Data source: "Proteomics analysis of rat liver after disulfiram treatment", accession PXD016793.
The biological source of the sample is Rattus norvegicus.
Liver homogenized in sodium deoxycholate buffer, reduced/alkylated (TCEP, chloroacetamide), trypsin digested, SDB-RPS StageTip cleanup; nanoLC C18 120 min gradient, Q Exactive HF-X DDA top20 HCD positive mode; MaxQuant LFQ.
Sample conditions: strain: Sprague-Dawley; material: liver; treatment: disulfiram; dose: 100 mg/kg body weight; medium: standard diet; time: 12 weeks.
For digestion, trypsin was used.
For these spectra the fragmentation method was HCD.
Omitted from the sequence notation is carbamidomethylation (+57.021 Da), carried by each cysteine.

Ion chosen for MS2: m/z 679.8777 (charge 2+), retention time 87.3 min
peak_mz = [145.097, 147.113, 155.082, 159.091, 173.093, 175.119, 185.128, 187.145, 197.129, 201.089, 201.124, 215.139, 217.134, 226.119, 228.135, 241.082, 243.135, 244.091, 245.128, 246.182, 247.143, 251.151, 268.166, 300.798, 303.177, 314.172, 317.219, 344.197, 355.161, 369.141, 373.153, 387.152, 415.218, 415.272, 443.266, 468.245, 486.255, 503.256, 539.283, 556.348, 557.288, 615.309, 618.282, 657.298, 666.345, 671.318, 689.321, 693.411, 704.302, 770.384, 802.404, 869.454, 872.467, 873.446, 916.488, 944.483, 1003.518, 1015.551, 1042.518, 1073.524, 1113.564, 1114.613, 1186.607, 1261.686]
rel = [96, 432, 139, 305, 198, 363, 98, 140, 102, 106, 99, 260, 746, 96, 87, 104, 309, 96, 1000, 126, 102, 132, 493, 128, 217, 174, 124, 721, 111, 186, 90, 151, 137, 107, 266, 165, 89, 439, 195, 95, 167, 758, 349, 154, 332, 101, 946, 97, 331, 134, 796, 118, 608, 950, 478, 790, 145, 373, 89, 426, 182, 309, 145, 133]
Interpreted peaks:
  147.11 y(1) +K
  246.18 y(2) +V
  317.22 y(3) +A
  666.35 y(6) +GYE
  916.49 y(8) +LH
  1015.55 y(9) +V
  1114.61 y(10) +V
  1261.69 y(11) +F
  245.13 b(2) +PF
  344.20 b(3) +V
  443.27 b(4) +V
  556.35 b(5) +L
  693.41 b(6) +H
  1042.52 b(9) +GYE
  1113.56 b(10) +A
  557.29 b(10)^2
  217.13 a(2)
  415.27 a(4)
First choice: PFVVLHGYEAVK
Certainty: near certain, 99%
Modifications: none
Elemental formula: C66H99N15O16
Calculated mass: 1357.7394 Da
Precursor mass error: +1.0 ppm
Share of listed intensity explained: 32%
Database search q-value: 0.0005
Protein: Cytochrome P450 2C11 (Cyp2c11, P08683)
Organism: Rattus norvegicus
Measured neutral mass: 1357.741 Da
Residues whose order the peaks leave open: G7-E9